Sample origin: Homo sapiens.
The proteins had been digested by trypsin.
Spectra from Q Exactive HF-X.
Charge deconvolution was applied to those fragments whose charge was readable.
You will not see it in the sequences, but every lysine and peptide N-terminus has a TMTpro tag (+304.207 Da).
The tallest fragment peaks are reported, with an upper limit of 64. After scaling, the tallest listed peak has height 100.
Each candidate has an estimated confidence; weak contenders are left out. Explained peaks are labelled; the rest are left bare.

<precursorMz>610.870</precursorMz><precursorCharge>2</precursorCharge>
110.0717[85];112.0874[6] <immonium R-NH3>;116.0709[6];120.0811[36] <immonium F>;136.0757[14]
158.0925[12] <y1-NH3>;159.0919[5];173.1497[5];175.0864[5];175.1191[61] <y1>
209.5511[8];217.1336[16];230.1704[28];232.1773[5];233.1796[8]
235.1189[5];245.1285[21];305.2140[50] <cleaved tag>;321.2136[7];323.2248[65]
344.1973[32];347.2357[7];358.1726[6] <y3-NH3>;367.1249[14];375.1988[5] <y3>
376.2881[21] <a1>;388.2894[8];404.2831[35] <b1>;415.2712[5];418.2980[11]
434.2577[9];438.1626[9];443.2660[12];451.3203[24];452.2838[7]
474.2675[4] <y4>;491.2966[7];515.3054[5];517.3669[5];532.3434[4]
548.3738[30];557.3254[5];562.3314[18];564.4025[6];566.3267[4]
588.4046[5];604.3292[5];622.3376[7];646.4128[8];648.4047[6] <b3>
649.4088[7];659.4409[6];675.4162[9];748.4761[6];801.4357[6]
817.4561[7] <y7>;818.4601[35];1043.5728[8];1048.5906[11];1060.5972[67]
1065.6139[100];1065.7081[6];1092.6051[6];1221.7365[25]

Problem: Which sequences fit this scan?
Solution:
  VPFVVAER	probable, 95%

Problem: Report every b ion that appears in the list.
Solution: b1 and b3.

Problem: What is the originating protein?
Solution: Signal transducer and activator of transcription 6 (STAT6, P42226), residues 438 to 445.

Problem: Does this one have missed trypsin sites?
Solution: Missed sites: 0.

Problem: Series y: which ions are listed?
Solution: y1, y3, y4 and y7.